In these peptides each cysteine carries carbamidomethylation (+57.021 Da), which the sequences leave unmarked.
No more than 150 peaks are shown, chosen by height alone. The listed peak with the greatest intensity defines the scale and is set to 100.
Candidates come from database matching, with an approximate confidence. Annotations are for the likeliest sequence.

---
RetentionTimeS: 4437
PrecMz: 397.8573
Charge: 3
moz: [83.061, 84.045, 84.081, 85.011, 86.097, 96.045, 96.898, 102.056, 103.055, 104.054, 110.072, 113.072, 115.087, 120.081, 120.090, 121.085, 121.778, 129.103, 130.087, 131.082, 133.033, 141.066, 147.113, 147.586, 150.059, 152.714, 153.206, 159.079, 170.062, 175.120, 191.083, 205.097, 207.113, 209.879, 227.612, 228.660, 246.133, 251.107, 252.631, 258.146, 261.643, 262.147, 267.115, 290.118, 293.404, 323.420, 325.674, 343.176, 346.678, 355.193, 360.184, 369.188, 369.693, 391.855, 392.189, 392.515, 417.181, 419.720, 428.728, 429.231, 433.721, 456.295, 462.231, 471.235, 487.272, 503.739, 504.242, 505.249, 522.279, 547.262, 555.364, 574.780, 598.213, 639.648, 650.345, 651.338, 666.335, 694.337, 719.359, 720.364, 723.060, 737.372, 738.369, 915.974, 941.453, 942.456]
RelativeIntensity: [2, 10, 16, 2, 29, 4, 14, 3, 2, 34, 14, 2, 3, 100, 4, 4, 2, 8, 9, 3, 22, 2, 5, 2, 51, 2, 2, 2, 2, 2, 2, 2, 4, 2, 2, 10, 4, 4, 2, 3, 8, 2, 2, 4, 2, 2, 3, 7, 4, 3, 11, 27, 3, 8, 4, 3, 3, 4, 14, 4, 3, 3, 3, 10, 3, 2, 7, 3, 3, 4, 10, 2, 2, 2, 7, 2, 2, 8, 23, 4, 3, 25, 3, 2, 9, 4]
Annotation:
Imm-F 120.081
y1 150.059
Imm-M 104.054
Imm-L/I 86.097
b7²⁺ 369.188
b7 737.372
b7-H2O 719.359
Imm-H 110.072
b7-H2O²⁺ 360.184
b9²⁺ 471.235
b9 941.453
b4²⁺ 261.643
parent-H2O³⁺ 391.855
b6 650.345
y3-H2O 290.118
y2 251.107
parent-H2O³⁺ iso1 392.189
Imm-F iso1 121.085
b7-H2O iso1 720.364
b9 iso1 942.456
b6²⁺ 325.674
b7 iso1 738.369
b8-H2O²⁺ 433.721
b4 522.279
b9-H2O²⁺ 462.231
b7²⁺ iso1 369.693
b2²⁺ 147.586
b4²⁺ iso1 262.147
int. FG 205.097
What it could be:
- HRLDAGSFGTM - 98%
Mods: none; Molecular formula: C50H78N16O16S; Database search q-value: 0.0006; From protein: 2-hydroxyacyl-CoA lyase 1 (Hacl1, Q9QXE0); Position in protein: 419-429; Neutral mass: 1190.550 Da; Termini: one end was not made by the enzyme; Order not shown by the fragments: H1-R2, L3-D4, A5-G6, F8-G9

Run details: The sample was taken from Mus musculus. Sample conditions: material: primary hepatocytes; genotype: liver-specific Cluh knockout. The protein sample was treated with trypsin for digestion. The instrument was Q Exactive, and the fragmentation method was HCD.